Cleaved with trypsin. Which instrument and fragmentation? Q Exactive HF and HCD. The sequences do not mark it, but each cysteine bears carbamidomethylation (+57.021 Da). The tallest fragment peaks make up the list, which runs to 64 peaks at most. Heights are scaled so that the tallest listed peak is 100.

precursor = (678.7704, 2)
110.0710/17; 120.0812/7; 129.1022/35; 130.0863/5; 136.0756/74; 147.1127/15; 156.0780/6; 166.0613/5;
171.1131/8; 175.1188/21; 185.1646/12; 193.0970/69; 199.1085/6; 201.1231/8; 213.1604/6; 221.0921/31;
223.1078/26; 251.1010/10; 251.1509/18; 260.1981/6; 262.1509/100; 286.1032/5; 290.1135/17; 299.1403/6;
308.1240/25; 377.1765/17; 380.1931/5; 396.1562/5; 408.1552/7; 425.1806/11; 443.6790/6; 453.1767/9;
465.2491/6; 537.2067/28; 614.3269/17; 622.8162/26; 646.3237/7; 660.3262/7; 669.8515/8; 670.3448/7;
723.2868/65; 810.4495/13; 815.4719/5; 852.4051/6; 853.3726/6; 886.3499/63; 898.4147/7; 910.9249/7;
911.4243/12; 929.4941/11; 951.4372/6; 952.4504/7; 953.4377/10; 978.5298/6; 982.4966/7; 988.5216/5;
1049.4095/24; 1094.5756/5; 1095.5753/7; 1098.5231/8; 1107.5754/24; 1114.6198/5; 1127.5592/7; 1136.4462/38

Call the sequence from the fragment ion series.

Precursor at m/z 678.7704 and 2+, hence neutral mass 1355.526 Da.

Take water plus a proton (19.018) as the start and read the y series from the C-terminus:
y1 175.1188: +156.1010 = R
y2 262.1509: +87.0321 = S
y3 377.1765: +115.0256 = a mass that would fit D
y4 537.2067: +160.0302 = C(+57.02)
y5 723.2868: +186.0801 = W
y6 886.3499: +163.0631 = Y
y7 1049.4095: +163.0596 = Y
y8 1136.4462: +87.0367 = S
From: last y ion; to: whole peptide (MH+); difference: 220.09 = a mass that would fit G + Y

In the b series, reading runs from the N-terminus and begins at a proton (1.007):
b2 221.0921: +220.0848 = a mass that would fit G + Y
b3 308.1240: +87.0319 = S

Sequence with mass gaps: {220.0848}SYYWC{115.0256}SR.

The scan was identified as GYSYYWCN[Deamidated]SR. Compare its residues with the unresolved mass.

GY weighs 220.085, for the gap of 220.0848.
N[Deamidated] weighs 115.027, for the gap of 115.0256.
Total: 1355.524 Da calculated, 1355.526 Da from the precursor.

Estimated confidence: near certain, 99%
Peaks accounted for: {"262.15": "y2", "136.08": "Y immonium", "193.10": "a2", "723.29": "y5", "886.35": "y6", "1136.45": "y8", "221.09": "b2", "537.21": "y4", "223.11": "internal YS-28", "308.12": "b3", "1049.41": "y7", "175.12": "y1", "290.11": "b3-18", "377.18": "y3", "251.10": "internal YS", "453.18": "b4-18", "443.68": "y6^2+"}